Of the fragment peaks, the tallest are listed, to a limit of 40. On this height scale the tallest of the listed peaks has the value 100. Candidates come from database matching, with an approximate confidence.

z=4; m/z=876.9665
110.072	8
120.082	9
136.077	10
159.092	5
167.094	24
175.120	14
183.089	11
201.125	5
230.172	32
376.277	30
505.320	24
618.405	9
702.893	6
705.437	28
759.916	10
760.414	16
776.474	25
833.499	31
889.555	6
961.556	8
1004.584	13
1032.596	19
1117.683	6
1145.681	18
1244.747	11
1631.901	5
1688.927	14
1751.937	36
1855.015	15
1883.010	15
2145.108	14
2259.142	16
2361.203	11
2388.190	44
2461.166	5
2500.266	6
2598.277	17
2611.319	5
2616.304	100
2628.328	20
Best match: (+229.16)-MK(+229.16)DQAIVC(+57.02)NIGH(+57.02)FDNEIDIASIEK(+229.16)
Probability correct: 90%
Precursor error: +0.2 ppm; Bond coverage: 20 of 23; Precursor neutral mass: 3503.837 Da
Annotation: 2616.304 -> b(18), 2388.190 -> b(16), 230.172 -> cleaved tag, 833.499 -> b(3), 376.277 -> y(1), 705.437 -> y(4), 776.474 -> y(5), 505.320 -> y(2), 1032.596 -> b(5), 1145.681 -> b(6), 2598.277 -> b(18)-H2O, 760.414 -> b(9)²⁺+i, 2259.142 -> b(15), 1855.015 -> a(12), 1883.010 -> b(12), 2145.108 -> b(14), 1688.927 -> b(11), 1004.584 -> y(7), 1244.747 -> b(7), 759.916 -> b(9)²⁺, 120.082 -> immonium F, 618.405 -> y(3), 110.072 -> immonium H, 961.556 -> b(4), 889.555 -> y(6), 1117.683 -> a(6), 702.893 -> b(8)²⁺, 1631.901 -> b(10), 201.125 -> internal SI

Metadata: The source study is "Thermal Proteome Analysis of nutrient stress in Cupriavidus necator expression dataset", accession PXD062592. Sample source (organism): Cupriavidus necator H16. Cells lysed in urea or heated over a 30–100 °C gradient then lysed; tryptic digestion, TMT-10plex labelling for thermal profiling; nano-LC C18, 300 min gradient; Q Exactive positive mode, top-12 DDA HCD; MaxQuant search. Sample details: strain: H16; material: cells. The digesting enzyme was trypsin. Acquired on Q Exactive. Fragment peaks have been charge-reduced to 1+ wherever their charge could be determined.